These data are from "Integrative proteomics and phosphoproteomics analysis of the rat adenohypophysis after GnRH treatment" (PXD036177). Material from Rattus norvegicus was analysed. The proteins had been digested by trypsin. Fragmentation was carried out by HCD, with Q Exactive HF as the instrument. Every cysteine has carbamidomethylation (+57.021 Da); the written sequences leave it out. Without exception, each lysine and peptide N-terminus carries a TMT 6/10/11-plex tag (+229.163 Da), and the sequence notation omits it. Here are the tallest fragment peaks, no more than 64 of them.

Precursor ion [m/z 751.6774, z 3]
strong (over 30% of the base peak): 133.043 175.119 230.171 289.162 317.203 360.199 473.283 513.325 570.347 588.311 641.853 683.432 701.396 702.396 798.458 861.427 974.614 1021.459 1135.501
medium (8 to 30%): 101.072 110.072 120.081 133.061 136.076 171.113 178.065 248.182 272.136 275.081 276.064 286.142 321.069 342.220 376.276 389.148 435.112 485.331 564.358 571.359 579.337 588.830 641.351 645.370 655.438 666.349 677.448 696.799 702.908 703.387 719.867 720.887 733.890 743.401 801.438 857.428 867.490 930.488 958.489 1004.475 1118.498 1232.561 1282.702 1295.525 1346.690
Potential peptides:
* SPVGLDCCNCCLDLANR (very strong, 99%)
Molecular formula: C86[13C]4H150N27[15N]O31S4
Theoretical neutral mass: 2252.0009 Da
Matched intensity: 64%
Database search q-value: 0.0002
Measured neutral mass: 2252.010 Da
Order taken from the database: P2-V3
Fragment assignments: 133.043: imm. C(cam), 171.113: internal GL, 175.119: y1, 230.171: tag ion, 272.136: y2-NH3, 275.081: internal CN, 276.064: internal DC, 286.142: y5-NH3(2+), 289.162: y2, 317.203: b1, 321.069: internal CC, 360.199: y3, 389.148: internal LDC, 435.112: internal CCN, 473.283: y4, 485.331: a3, 513.325: b3, 570.347: b4, 588.311: y5, 655.438: a5, 683.432: b5, 701.396: y6, 798.458: b6, 861.427: y7, 930.488: a7, 958.489: b7, 1021.459: y8, 1135.501: y9, 1232.561: b9, 1295.525: y10